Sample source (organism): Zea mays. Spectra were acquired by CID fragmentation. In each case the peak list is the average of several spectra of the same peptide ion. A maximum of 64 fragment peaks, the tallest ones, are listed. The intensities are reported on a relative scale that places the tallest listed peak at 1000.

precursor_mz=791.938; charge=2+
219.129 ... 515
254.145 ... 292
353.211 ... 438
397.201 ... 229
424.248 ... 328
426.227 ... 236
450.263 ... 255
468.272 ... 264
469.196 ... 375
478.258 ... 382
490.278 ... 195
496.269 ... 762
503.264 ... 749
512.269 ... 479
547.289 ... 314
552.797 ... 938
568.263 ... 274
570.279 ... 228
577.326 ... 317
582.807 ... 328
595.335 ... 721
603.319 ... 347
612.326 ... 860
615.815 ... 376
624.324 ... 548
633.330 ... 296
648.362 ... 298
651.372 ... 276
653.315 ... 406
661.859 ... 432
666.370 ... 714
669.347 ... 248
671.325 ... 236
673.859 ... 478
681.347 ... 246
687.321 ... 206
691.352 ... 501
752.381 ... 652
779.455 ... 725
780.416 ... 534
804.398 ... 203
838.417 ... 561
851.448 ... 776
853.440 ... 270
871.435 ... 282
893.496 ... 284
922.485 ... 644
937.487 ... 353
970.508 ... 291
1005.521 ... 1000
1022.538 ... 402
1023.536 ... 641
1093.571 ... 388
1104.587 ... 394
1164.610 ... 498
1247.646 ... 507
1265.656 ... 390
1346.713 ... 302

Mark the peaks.
y2 +TV 219.13
y5 +ATV 490.28
y8 +NEA 804.40
b4 397.20
b5 +V 496.27
b6 +V 595.34
b7 +A 666.37
b8 +L 779.46
b9 +N 893.50
b10 +E 1022.54
b11 +A 1093.57
b12 +A 1164.61
b13 +T 1265.66
y10-H2O 970.51
b5-H2O 478.26
b6-H2O 577.33
b7-H2O 648.36
b13-H2O 1247.65
b14-H2O 1346.71
a5 468.27
internal PGV 254.15
internal PGVV 353.21
internal PGVVA 424.25

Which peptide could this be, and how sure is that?
ELPGVVALNEAATVTV
Confidence: 0.99

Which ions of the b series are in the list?
b4, b5, b6, b7, b8, b9, b10, b11, b12 and b13.

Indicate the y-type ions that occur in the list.
y2, y5 and y8.